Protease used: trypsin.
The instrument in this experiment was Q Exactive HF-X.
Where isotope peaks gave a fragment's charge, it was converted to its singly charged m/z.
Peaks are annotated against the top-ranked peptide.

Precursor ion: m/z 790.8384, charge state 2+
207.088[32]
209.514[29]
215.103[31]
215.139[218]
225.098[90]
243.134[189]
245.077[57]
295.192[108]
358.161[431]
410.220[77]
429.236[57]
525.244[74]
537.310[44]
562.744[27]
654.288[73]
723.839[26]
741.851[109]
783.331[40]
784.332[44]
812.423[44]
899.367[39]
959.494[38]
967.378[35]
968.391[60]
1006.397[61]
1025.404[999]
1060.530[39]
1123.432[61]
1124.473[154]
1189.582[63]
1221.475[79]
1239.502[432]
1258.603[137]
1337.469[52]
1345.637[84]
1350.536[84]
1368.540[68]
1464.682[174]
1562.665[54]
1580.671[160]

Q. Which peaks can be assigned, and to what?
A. y_5 at 537.310; y_8 +SST at 812.423; y_9 +F at 959.494; y_10 +T at 1060.530; y_11 +E at 1189.582; b_2 +HS at 225.098; y_12-H3PO4 at 1258.603; y_13-H3PO4 at 1345.637; b_2-H2O at 207.088; parent-H3PO4++ at 741.851; parent at 1580.671

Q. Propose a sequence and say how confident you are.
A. HSS(ph)ETFSSTPSATR(+6) (prob. 98%)

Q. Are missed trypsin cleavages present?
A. None present.